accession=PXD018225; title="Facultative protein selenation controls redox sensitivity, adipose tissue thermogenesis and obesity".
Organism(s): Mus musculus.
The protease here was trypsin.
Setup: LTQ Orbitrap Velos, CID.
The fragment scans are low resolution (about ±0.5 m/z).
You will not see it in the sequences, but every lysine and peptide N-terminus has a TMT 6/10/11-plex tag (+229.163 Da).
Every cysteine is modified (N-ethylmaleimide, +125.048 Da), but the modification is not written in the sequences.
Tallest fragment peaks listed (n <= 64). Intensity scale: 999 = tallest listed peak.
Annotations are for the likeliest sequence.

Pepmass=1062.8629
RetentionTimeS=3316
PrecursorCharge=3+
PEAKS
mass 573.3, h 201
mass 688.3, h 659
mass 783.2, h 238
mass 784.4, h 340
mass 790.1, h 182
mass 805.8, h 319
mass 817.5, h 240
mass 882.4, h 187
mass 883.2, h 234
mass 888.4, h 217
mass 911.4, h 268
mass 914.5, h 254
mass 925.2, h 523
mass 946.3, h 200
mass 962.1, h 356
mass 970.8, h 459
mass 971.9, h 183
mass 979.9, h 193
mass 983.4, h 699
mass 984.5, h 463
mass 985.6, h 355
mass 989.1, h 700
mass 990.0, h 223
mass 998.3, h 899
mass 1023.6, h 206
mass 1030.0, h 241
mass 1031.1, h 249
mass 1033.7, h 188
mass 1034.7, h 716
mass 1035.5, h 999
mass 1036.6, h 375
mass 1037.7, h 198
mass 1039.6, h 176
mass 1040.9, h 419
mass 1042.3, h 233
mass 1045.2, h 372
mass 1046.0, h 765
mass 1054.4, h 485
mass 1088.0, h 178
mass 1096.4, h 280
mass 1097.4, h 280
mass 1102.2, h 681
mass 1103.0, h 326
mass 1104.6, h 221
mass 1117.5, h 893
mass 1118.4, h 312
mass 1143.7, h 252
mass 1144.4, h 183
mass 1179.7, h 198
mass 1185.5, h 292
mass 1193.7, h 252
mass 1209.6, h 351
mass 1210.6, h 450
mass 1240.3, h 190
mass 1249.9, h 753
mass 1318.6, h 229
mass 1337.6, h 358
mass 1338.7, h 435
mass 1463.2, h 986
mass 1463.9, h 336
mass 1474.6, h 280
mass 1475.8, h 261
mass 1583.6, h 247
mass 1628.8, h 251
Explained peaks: y_7+ (783.2) | y_8+ (882.4) | y_9+ (983.4) | y_10+ (1096.4) | y_11+ (1209.6) | y_12+ (1338.7) | y_13+ (1475.8) | y_18++ (1035.5) | y_21++ (1185.5) | y_22++ (1249.9) | b_3+ (573.3) | b_4+ (688.3) | b_5+ (817.5) | b_8+ (1117.5) | b_14++ (925.2) | b_16++ (1046.0) | b_21++ (1318.6) | b_24++ (1463.2) | b_19-H2O++ (1193.7) | y_9+ isotope (984.5) | b_8+ isotope (1118.4)
Putative peptide: LTEDEEGNPQLQQHQ(deam)LITVTMSSDSR [25%]; alternatively LTEDEEGNPQLQQ(deam)HQLITVTMSSDSR [20%]; alternatively LTEDEEGNPQLQQHQLITVTMSSDSR selected as M+1 [20%]; alternatively LTEDEEGNPQLQ(deam)QHQLITVTMSSDSR [10%]; alternatively none of these [25%]
Measured neutral mass: 3185.567 Da